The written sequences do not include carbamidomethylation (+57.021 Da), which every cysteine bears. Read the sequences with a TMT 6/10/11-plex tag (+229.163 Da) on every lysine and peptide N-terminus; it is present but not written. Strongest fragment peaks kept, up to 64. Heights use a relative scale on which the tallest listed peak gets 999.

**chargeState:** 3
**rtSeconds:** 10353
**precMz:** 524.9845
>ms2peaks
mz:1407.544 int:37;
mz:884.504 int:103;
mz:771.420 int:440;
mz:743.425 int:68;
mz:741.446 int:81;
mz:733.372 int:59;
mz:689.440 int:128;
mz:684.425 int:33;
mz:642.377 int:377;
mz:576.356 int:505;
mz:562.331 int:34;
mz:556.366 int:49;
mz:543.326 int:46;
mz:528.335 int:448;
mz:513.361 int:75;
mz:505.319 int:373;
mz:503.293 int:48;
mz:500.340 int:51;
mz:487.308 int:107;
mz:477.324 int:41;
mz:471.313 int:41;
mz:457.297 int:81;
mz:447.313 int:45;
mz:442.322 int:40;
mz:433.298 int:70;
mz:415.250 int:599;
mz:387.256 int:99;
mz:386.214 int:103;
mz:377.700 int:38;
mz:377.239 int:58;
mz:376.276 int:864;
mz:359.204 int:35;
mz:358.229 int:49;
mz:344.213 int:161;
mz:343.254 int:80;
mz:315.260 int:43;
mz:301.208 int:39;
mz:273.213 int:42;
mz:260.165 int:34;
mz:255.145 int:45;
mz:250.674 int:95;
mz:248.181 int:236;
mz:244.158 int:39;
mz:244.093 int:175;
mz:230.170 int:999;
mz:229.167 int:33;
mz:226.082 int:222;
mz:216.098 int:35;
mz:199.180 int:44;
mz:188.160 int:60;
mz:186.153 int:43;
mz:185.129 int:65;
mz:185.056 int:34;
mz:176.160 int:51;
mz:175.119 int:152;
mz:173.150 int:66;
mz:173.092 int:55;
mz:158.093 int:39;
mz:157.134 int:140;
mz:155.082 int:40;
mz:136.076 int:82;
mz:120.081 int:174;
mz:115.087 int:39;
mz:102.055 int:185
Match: NAINELLAEK
P(correct): 99%
Modified residues: only the fixed ones
Calculated monoisotopic mass: 1571.9289 Da
Matched intensity: 70%
Bonds covered: 9 of 9
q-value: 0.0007
Measured neutral mass: 1571.932 Da
Assignments: 376.276 y1 +K, 505.319 y2 +E, 576.356 y3 +A, 689.440 y4 +L, 344.213 b1 +N, 415.250 b2 +A, 528.335 b3 +I, 642.377 b4 +N, 771.420 b5 +E, 884.504 b6 +L, 487.308 y2-H2O, 244.158 y2-H2O(2+), 387.256 a2, 500.340 a3, 743.425 a5, 157.134 int AI-CO, 185.129 int AI, 216.098 int NE-CO, 226.082 int NE-H2O, 244.093 int NE, 102.055 immonium E, 230.170 intact tag

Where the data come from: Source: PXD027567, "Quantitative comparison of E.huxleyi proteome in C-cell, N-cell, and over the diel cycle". The sample was sourced from Emiliania huxleyi. Proteins were proteolysed with trypsin. Spectra were recorded on Q Exactive HF using HCD fragmentation.